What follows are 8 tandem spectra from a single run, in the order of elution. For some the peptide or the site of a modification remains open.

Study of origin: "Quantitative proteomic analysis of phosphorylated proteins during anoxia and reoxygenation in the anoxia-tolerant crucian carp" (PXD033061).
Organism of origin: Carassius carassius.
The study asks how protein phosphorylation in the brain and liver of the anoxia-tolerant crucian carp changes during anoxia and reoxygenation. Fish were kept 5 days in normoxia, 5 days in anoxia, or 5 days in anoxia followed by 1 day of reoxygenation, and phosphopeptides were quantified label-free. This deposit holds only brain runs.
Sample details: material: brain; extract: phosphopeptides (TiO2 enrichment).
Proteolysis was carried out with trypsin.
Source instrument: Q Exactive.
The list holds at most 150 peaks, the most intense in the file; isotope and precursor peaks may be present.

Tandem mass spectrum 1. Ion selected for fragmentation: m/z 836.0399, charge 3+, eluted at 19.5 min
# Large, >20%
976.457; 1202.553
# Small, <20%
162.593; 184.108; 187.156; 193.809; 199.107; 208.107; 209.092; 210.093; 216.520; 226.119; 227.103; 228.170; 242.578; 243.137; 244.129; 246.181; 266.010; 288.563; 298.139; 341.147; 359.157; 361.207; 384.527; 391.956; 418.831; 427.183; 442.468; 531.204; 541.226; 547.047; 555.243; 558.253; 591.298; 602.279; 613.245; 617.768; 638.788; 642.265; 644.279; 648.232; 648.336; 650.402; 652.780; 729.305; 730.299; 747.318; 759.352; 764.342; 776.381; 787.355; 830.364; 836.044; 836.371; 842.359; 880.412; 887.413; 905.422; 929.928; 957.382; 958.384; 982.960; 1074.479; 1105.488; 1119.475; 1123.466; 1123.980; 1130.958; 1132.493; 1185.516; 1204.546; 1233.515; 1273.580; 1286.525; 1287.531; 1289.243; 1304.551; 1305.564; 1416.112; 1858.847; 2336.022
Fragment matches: 246.181 -> y2 | 361.207 -> y3 | 591.298 -> y5 | 776.381 -> y7 | 905.422 -> y8 | 976.457 -> y9 | 1105.488 -> y10 | 1202.553 -> y11 | 1273.580 -> y12 | 880.412 -> y16²⁺ | 1858.847 -> y17 | 929.928 -> y17²⁺ | 1074.479 -> y20²⁺ | 244.129 -> b2 | 359.157 -> b3 | 747.318 -> b7 | 1119.475 -> b10 | 1233.515 -> b11 | 1304.551 -> b12 | 652.780 -> b12²⁺ | 1130.958 -> b21²⁺ | 228.170 -> y2-H2O | 759.352 -> y7-NH3 | 887.413 -> y8-H2O | 1185.516 -> y11-NH3 | 1123.466 -> y21-NH3²⁺ | 226.119 -> b2-H2O | 227.103 -> b2-NH3 | 341.147 -> b3-H2O | 729.305 -> b7-H2O | 730.299 -> b7-NH3 | 1286.525 -> b12-H2O | 1287.531 -> b12-NH3 | 644.279 -> b12-NH3²⁺ | 830.364 -> precursor-NH3³⁺ | 836.044 -> precursor³⁺ | 298.139 -> int. APE | 427.183 -> int. PEAE | 555.243 -> int. PEAEQ | 1305.564 -> b12 isotope
Candidates:
1. DKDSSDVKDENAPEAEQGTEDVK (very high)
Backbone bonds with an ion: 14 of 22

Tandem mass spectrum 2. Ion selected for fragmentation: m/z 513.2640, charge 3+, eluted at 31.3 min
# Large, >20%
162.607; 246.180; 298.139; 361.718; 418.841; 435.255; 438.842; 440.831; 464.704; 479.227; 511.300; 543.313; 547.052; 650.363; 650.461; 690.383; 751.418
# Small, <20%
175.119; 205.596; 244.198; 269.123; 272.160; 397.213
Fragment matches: 246.180 -> y2 | 543.313 -> y5 | 272.160 -> y5²⁺ | 690.383 -> y6 | 511.300 -> b4 | 269.123 -> b2-NH3 | 298.139 -> int. PAE
Candidates:
1. ERPKS[Phospho]AVFPAEVK (high)
Backbone bonds with an ion: 4 of 12

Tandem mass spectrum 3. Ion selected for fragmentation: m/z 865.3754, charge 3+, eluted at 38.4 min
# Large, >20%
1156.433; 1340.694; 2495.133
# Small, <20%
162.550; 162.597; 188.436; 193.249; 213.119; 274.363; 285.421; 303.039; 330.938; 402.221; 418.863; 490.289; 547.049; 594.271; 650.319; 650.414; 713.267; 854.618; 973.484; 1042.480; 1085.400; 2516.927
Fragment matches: 490.289 -> y4 | 713.267 -> b6 | 1085.400 -> b9 | 1156.433 -> b10 | 973.484 -> y8-NH3 | 1340.694 -> y12-H3PO4
Candidates:
1. DAC[Carbamidomethyl]THQNEEAPALS[Phospho]QKEDITEK (low)

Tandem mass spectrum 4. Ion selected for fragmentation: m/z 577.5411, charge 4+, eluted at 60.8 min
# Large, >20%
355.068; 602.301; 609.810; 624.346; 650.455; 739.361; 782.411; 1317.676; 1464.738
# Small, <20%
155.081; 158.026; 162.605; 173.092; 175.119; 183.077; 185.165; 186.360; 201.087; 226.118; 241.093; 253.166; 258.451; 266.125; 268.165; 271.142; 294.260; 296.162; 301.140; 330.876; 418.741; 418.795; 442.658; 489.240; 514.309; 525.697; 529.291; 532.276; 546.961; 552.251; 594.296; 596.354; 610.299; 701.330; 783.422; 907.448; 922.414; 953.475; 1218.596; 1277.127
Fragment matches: 175.119 -> y1 | 602.301 -> y5 | 739.361 -> y6 | 1218.596 -> y10 | 609.810 -> y10²⁺ | 1317.676 -> y11 | 1464.738 -> y12 | 782.411 -> y13²⁺ | 594.296 -> y15³⁺ | 201.087 -> b2 | 532.276 -> y9-H2O²⁺ | 183.077 -> b2-H2O | 296.162 -> b3-H2O | 173.092 -> a2 | 266.125 -> int. HQ | 271.142 -> int. VNG
Candidates:
1. EAIVNGC[Carbamidomethyl]VFVHQTLHQANNR (very high)
Backbone bonds with an ion: 9 of 19

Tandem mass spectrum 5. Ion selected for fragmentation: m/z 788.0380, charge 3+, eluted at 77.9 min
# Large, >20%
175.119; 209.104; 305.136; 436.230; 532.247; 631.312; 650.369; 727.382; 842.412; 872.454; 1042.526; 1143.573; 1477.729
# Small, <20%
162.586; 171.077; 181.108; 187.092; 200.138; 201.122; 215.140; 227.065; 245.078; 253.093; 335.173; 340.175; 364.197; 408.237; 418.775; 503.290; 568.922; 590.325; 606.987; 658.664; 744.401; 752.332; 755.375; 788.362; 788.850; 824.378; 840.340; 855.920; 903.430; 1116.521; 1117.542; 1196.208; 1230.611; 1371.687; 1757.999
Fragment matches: 175.119 -> y1 | 503.290 -> y4 | 590.325 -> y5 | 727.382 -> y6 | 364.197 -> y6²⁺ | 842.412 -> y7 | 1042.526 -> y9 | 1143.573 -> y10 | 1230.611 -> y11 | 209.104 -> b2 | 436.230 -> b4 | 305.136 -> b3-H2O | 752.332 -> b14-NH3²⁺ | 181.108 -> a2 | 408.237 -> a4 | 755.375 -> precursor-H3PO4³⁺ | 201.122 -> int. SL | 215.140 -> int. LT | 253.093 -> int. DH
Candidates:
1. HANLTS[Phospho]SLDLSTSLDHSVQTR (low)
2. HANLTSS[Phospho]LDLSTSLDHSVQTR (very low)
3. HANLT[Phospho]SSLDLSTSLDHSVQTR (very low)

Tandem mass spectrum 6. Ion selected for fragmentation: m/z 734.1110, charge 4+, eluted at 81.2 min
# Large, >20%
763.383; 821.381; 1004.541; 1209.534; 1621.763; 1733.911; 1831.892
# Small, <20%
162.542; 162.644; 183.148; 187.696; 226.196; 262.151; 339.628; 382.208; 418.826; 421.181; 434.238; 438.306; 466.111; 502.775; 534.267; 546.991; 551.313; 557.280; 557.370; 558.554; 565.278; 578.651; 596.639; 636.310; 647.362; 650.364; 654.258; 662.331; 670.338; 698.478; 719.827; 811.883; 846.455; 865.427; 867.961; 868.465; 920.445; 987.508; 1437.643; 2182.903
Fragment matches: 262.151 -> y2 | 654.258 -> y10²⁺ | 382.208 -> b7²⁺ | 1004.541 -> b9 | 502.775 -> b9²⁺ | 551.313 -> b10²⁺ | 920.445 -> b24³⁺ | 1209.534 -> y10-H3PO4 | 1437.643 -> y12-H3PO4 | 1621.763 -> y14-H3PO4 | 1831.892 -> y16-H3PO4 | 987.508 -> b9-NH3 | 421.181 -> int. PGHE | 534.267 -> int. PGHEL
Candidates:
1. KLTPGHELQPLALIDARPC[Carbamidomethyl]S[Phospho]RAS[Phospho]SR (moderate)
2. KLTPGHELQPLALIDARPC[Carbamidomethyl]S[Phospho]RASS[Phospho]R (very low)
3. KLTPGHELQPLALIDARPC[Carbamidomethyl]SRAS[Phospho]S[Phospho]R (very low)

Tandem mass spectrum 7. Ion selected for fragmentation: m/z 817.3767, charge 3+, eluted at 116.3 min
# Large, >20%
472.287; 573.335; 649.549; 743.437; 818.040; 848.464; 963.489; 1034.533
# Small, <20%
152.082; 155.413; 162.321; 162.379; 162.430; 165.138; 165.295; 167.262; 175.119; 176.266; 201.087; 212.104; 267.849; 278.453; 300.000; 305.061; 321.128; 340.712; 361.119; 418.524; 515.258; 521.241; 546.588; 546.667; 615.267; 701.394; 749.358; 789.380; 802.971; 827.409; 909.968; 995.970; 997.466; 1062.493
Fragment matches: 175.119 -> y1 | 472.287 -> y4 | 573.335 -> y5 | 701.394 -> y6 | 848.464 -> y7 | 963.489 -> y8 | 1034.533 -> y9 | 201.087 -> int. AE | 212.104 -> int. NP | 361.119 -> int. C[Carbamidomethyl]AE
Candidates:
1. LHSS[Phospho]NPNLC[Carbamidomethyl]AELADFQTPVTR (low)
2. LHS[Phospho]SNPNLC[Carbamidomethyl]AELADFQTPVTR (low)

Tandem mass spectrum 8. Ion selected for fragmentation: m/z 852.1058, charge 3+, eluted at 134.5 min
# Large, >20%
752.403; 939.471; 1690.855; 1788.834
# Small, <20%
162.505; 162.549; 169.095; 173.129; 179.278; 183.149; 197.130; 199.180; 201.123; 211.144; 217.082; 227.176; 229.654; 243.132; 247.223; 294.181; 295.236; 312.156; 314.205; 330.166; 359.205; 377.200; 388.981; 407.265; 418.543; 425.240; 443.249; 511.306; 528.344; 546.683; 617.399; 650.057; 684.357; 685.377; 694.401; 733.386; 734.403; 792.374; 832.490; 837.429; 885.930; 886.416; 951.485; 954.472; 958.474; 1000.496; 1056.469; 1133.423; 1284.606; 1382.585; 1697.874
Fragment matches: 752.403 -> y7 | 1056.469 -> y9 | 1382.585 -> y13 | 1788.834 -> y17 | 227.176 -> b2 | 314.205 -> b3 | 443.249 -> b4 | 734.403 -> y7-H2O | 958.474 -> y9-H3PO4 | 1284.606 -> y13-H3PO4 | 1690.855 -> y17-H3PO4 | 885.930 -> y17-H2O²⁺ | 886.416 -> y17-NH3²⁺ | 425.240 -> b4-H2O | 199.180 -> a2 | 169.095 -> int. PA | 173.129 -> int. LS-CO | 183.149 -> int. LP-CO | 197.130 -> int. PV | 201.123 -> int. LS | 211.144 -> int. LP | 217.082 -> int. SE | 243.132 -> int. EL | 294.181 -> int. PPV | 312.156 -> int. LSE-H2O | 330.166 -> int. LSE | 407.265 -> int. LPPV | 617.399 -> int. PLPPVL
Candidates:
1. LLSELPLPPVLPGGDHS[Phospho]PPQSPAR (high)
Backbone bonds with an ion: 7 of 23